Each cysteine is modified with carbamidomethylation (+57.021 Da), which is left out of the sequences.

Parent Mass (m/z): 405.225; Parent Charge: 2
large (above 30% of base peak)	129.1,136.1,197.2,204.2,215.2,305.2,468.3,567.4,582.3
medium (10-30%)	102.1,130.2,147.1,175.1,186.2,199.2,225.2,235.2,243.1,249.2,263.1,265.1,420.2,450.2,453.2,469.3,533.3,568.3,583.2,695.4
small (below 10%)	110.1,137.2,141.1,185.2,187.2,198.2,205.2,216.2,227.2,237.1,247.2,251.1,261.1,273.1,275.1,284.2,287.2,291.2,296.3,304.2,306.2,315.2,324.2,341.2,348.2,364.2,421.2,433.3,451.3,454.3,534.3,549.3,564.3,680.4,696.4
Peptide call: ELVYTGK
Est. probability: 99%
Modifications: none | Elemental formula: C37H60N8O12 | Monoisotopic mass: 808.4331 Da | Share of listed intensity explained: 58% | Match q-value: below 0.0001 | Residues whose order the peaks leave open: none
Peak labels: 102.1 a1 | 129.1 y1-H2O | 136.1 imm(Y) | 147.1 y1 | 186.2 y2-H2O | 204.2 y2 | 215.2 a2 | 225.2 b2-H2O | 243.1 b2 | 284.2 y5++ | 287.2 y3-H2O | 305.2 y3 | 324.2 b3-H2O | 450.2 y4-H2O | 468.3 y4 | 469.3 y4 M+1 | 549.3 y5-H2O | 567.4 y5 | 568.3 y5 M+1 | 680.4 y6

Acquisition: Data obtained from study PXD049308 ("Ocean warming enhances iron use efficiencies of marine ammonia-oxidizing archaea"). Sample species: Nitrosopumilus maritimus SCM1. The sample: strain: SCM1; material: whole cells; medium: trace metal clean medium with 1 mM ammonia. The peptides come from proteins digested with trypsin. The instrument used was Orbitrap Fusion. MS2 resolution: low (0.5 m/z tolerance).